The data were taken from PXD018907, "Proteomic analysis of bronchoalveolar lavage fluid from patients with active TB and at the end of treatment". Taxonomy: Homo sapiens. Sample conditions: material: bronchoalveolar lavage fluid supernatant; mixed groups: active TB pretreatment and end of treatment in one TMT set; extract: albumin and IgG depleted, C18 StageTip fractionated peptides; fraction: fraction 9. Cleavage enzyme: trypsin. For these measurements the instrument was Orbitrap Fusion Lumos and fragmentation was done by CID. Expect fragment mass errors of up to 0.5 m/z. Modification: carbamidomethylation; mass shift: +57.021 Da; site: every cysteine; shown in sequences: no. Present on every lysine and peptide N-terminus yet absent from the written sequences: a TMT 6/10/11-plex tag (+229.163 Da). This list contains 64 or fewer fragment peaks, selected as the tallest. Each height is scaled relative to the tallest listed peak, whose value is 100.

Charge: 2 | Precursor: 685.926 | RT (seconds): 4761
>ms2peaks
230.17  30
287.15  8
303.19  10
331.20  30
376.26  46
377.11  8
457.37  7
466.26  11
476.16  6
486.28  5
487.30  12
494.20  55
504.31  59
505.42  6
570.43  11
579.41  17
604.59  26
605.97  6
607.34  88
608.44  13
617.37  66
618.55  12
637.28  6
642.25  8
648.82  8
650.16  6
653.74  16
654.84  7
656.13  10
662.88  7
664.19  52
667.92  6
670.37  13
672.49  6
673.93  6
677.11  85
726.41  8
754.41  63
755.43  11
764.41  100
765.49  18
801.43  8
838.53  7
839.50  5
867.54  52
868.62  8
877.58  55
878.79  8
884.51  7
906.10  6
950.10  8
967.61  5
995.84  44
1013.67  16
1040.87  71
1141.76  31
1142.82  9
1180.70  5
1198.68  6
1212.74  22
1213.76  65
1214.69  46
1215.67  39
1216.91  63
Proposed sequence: TYLFLQK [secure, 99%]
PTMs: only the fixed ones
Calculated mass: 1369.8375 Da
Bonds covered: 6 of 6
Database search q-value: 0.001
Source protein: Serpin B13 (SERPINB13, Q9UIV8)
Taxon: Homo sapiens
Explained peaks: y4 (764.41); b3 (607.34); parent-18(2+) (677.11); y3 (617.37); b4 (754.41); y2 (504.31); b2 (494.20); y5 (877.58); b5 (867.54); y1 (376.26); b1 (331.20); y4 iso1 (765.49); a3 (579.41); b3 iso1 (608.44); y3 iso1 (618.55); y2-17 (487.30); a2 (466.26); b4 iso1 (755.43); a1 (303.19); a4 (726.41); b5 iso1 (868.62); y1 iso1 (377.11); b2-18 (476.16); y2 iso1 (505.42); a6 (967.61); y2-18 (486.28)